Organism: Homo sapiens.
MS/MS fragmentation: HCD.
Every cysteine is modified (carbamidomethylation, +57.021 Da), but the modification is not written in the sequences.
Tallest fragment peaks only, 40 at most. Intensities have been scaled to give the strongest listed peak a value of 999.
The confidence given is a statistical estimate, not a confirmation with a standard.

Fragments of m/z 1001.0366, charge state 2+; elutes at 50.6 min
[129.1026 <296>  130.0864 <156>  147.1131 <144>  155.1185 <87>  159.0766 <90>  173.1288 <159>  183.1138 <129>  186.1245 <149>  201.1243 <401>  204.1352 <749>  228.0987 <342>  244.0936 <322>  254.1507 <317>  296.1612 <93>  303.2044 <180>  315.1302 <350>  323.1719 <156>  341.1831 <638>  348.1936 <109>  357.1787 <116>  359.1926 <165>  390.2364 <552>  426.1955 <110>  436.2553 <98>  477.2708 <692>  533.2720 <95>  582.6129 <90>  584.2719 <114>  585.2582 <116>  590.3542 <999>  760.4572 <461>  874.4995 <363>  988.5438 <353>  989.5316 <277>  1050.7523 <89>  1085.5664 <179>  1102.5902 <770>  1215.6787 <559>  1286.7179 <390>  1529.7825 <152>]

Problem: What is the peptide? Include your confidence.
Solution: LSASINEALNNNGILSSVGK, 99%

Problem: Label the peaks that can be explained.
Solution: 147.1131 [y1+] | 204.1352 [y2+] | 303.2044 [y3+] | 390.2364 [y4+] | 477.2708 [y5+] | 590.3542 [y6+] | 760.4572 [y8+] | 874.4995 [y9+] | 988.5438 [y10+] | 1102.5902 [y11+] | 1215.6787 [y12+] | 1286.7179 [y13+] | 1529.7825 [y15+] | 201.1243 [b2+] | 359.1926 [b4+] | 129.1026 [y1-H2O+] | 130.0864 [y1-NH3+] | 186.1245 [y2-H2O+] | 1085.5664 [y11-NH3+] | 183.1138 [b2-H2O+] | 254.1507 [b3-H2O+] | 341.1831 [b4-H2O+] | 173.1288 [a2+] | 159.0766 [internal SA] | 244.0936 [internal NE] | 315.1302 [internal NEA] | 357.1787 [internal INE]